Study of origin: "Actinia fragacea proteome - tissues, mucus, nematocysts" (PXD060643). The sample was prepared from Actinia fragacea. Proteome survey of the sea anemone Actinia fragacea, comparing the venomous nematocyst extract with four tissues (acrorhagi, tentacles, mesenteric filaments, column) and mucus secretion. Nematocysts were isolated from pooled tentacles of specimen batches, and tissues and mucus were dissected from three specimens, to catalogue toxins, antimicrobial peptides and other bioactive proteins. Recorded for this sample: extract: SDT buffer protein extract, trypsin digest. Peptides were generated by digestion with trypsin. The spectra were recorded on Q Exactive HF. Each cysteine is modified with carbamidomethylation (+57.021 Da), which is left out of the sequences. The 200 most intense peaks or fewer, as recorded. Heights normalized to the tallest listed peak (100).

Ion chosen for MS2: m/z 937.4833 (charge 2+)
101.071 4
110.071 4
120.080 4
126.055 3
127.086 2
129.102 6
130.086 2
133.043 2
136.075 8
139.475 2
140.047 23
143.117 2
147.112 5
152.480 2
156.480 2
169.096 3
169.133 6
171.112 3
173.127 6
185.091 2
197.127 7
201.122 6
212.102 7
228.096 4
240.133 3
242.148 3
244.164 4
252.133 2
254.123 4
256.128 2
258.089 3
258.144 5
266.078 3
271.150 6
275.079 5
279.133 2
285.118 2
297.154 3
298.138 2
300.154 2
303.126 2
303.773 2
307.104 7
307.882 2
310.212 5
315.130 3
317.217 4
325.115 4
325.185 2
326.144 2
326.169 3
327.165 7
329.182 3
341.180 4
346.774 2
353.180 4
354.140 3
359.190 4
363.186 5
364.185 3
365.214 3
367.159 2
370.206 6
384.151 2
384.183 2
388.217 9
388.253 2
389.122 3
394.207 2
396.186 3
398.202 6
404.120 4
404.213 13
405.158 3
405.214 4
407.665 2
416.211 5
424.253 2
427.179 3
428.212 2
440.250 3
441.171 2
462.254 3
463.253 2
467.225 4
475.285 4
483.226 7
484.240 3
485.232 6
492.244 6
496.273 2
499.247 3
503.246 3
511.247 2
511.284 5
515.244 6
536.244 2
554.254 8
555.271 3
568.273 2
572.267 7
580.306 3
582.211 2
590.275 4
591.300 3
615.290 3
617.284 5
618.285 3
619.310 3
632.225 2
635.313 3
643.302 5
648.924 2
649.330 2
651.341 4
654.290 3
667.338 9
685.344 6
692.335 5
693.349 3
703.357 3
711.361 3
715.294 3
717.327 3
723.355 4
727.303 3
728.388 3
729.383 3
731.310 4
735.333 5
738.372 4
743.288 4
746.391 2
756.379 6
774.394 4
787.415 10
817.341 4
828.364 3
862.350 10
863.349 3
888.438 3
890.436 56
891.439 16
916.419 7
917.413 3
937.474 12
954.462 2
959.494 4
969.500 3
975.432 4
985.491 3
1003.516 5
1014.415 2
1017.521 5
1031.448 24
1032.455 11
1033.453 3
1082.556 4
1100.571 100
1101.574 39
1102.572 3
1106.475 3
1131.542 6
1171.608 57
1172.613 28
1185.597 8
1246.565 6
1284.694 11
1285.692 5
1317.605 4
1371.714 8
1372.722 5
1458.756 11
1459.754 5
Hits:
1. GLSSASSIAPLPTGCSAGLK (0.90)
Theoretical neutral mass: 1872.9615 Da
Precursor error: -5.0 ppm
Share of listed intensity explained: 48%
Bond coverage: 15 of 19
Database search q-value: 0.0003
Protein match: Protein PRRC1-like (LOC116297465, A0A6P8HYT2)
Precursor neutral mass: 1872.952 Da
Assignments: 129.10 (y1-H2O) | 130.09 (y1-NH3) | 133.04 (imm C(cam)) | 143.12 (a2) | 147.11 (y1) | 169.10 (int(AP)) | 171.11 (b2) | 173.13 (int(LS-CO)) | 201.12 (int(LS)) | 240.13 (b3-H2O) | 242.15 (int(AGL)) | 256.13 (int(PTG)) | 258.14 (b3) | 317.22 (y3) | 327.17 (b4-H2O) | 329.18 (int(SAGL)) | 359.19 (int(LSSA)) | 388.22 (a5) | 388.25 (y4) | 398.20 (b5-H2O) | 416.21 (b5) | 475.29 (y5) | 485.23 (b6-H2O) | 503.25 (b6) | 572.27 (b7-H2O) | 590.28 (b7) | 635.31 (y6) | 685.34 (b8-H2O) | 692.34 (y7) | 703.36 (b8) | 756.38 (b9-H2O) | 774.39 (b9) | 890.44 (y9) | 891.44 (y9 isotope) | 1003.52 (y10) | 1082.56 (y11-H2O) | 1100.57 (y11) | 1101.57 (y11 isotope) | 1102.57 (y11 2nd isotope) | 1171.61 (y12) | 1172.61 (y12 isotope) | 1284.69 (y13) | 1285.69 (y13 isotope) | 1371.71 (y14) | 1372.72 (y14 isotope) | 1458.76 (y15) | 1459.75 (y15 isotope)